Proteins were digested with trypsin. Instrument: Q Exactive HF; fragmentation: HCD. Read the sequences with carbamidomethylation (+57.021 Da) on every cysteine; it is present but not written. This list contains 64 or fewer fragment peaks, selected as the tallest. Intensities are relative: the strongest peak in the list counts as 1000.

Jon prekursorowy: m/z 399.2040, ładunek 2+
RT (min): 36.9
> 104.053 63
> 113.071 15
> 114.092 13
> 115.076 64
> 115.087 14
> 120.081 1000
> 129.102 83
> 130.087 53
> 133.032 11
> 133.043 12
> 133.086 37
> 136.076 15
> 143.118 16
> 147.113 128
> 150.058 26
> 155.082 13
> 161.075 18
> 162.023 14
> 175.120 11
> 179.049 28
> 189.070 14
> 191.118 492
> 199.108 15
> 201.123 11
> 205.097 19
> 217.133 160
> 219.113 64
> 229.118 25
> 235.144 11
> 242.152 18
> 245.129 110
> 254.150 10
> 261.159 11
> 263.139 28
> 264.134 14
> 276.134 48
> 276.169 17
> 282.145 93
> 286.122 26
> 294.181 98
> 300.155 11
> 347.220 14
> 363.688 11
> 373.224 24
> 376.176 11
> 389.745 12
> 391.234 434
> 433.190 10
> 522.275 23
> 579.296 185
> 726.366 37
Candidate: AFGMPFK
Conf.: 99%
Alternatives: none found
Modifications: none
Chemical formula: C39H56N8O8S
Calculated monoisotopic mass: 796.3942 Da
Matched intensity: 84%
Backbone bonds with an ion: 6 of 6
Residues the ladder does not order: none
Peak assignments:
> 104.053 63 M immonium
> 113.071 15 n/a
> 114.092 13 n/a
> 115.076 64 n/a
> 115.087 14 n/a
> 120.081 1000 F immonium
> 129.102 83 y1-H2O
> 130.087 53 y1-NH3
> 133.032 11 n/a
> 133.043 12 n/a
> 133.086 37 n/a
> 136.076 15 n/a
> 143.118 16 n/a
> 147.113 128 y1
> 150.058 26 n/a
> 155.082 13 n/a
> 161.075 18 int GM-CO
> 162.023 14 n/a
> 175.120 11 n/a
> 179.049 28 n/a
> 189.070 14 int GM
> 191.118 492 a2
> 199.108 15 n/a
> 201.123 11 n/a
> 205.097 19 int FG
> 217.133 160 int PF-CO
> 219.113 64 b2
> 229.118 25 n/a
> 235.144 11 n/a
> 242.152 18 n/a
> 245.129 110 int PF
> 254.150 10 n/a
> 261.159 11 n/a
> 263.139 28 n/a
> 264.134 14 n/a
> 276.134 48 b3
> 276.169 17 y2-H2O
> 282.145 93 n/a
> 286.122 26 int GMP
> 294.181 98 y2
> 300.155 11 n/a
> 347.220 14 n/a
> 363.688 11 y6 2+
> 373.224 24 y3-H2O
> 376.176 11 n/a
> 389.745 12 n/a
> 391.234 434 y3
> 433.190 10 int FGMP
> 522.275 23 y4
> 579.296 185 y5
> 726.366 37 y6